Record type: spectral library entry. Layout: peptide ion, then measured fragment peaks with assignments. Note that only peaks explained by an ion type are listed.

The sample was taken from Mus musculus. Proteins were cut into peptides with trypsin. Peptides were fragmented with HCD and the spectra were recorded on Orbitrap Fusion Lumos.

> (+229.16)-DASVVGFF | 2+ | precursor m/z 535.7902
-----
602.33 100 (b4)
503.27 77 (b3)
758.42 62 (b6)
120.08 52 (immonium F)
701.40 36 (b5)
574.34 34 (a4)
177.10 28 (internal-GF-CO)
166.09 24 (y1)
230.17 19 (tag ion)
584.32 15 (b4-H2O)
345.20 14 (b1)
416.23 12 (b2)
475.27 12 (a3)
485.25 9 (b3-H2O)
313.15 9 (y2)
673.41 9 (a5)
388.24 8 (a2)
205.10 4 (internal-GF)
-----
Confidence in the match: 99%

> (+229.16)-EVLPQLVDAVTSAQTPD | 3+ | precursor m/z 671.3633
-----
571.36 100 (b3)
231.10 56 (y2)
796.48 54 (b5)
458.28 27 (b2)
230.17 18 (tag ion)
226.12 16 (internal-PQ)
909.56 12 (b6)
359.21 12 (b1)
213.09 9 (y2-H2O)
430.29 7 (a2)
201.12 7 (internal-VT)
553.30 6 (internal-PQLVD)
328.19 6 (internal-LVD)
212.10 6 (internal-QT-H2O)
768.48 5 (a5)
286.14 5 (internal-VDA)
1124.66 5 (b8 M+1)
1123.65 5 (b8)
543.37 5 (a3)
668.42 4 (b4)
332.14 4 (y3)
339.20 4 (internal-LPQ)
388.18 4 (internal-TSAQ)
230.11 3 (internal-QT)
200.10 3 (internal-AQ)
1008.63 2 (b7)
-----
Confidence in the match: 99%

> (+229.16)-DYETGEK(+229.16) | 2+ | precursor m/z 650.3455
-----
230.17 100 (tag ion)
345.20 42 (b1)
376.28 38 (y1)
637.30 26 (b3)
955.49 24 (y6)
663.39 22 (y4)
562.34 18 (y3)
924.41 18 (b6)
480.26 15 (a2)
508.26 14 (b2)
609.31 13 (a3)
738.35 12 (b4)
795.37 9 (b5)
896.42 8 (a6)
505.32 8 (y2)
792.43 7 (y5)
641.34 4 (p-H2O^2+)
710.36 4 (a4)
645.38 3 (y4-H2O)
317.20 3 (a1)
774.42 2 (y5-H2O)
-----
Confidence in the match: 99%

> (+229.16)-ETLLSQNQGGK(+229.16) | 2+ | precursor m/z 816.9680
-----
230.17 100 (tag ion)
573.34 64 (b3)
460.26 53 (b2)
686.43 46 (b4)
490.32 46 (y3)
947.51 44 (y7)
359.21 43 (b1)
545.35 29 (a3)
732.42 28 (y5)
618.38 24 (y4)
376.28 21 (y1)
808.45 20 (p-NH3^2+)
433.30 19 (y2)
331.22 19 (a1)
1060.59 18 (y8)
860.48 17 (y6)
773.46 17 (b5)
1015.56 16 (b7)
1274.73 14 (y10)
807.96 13 (p-H2O^2+)
658.43 12 (a4)
416.27 12 (y2-NH3)
432.26 11 (a2)
901.52 11 (b6)
442.25 10 (b2-H2O)
215.14 9 (internal-TL)
1143.62 8 (b8)
843.45 8 (y6-NH3)
715.40 7 (y5-NH3)
883.51 7 (b6-H2O)
555.34 6 (b3-H2O)
1043.56 6 (y8-NH3)
187.14 5 (internal-TL-CO)
-----
Confidence in the match: 99%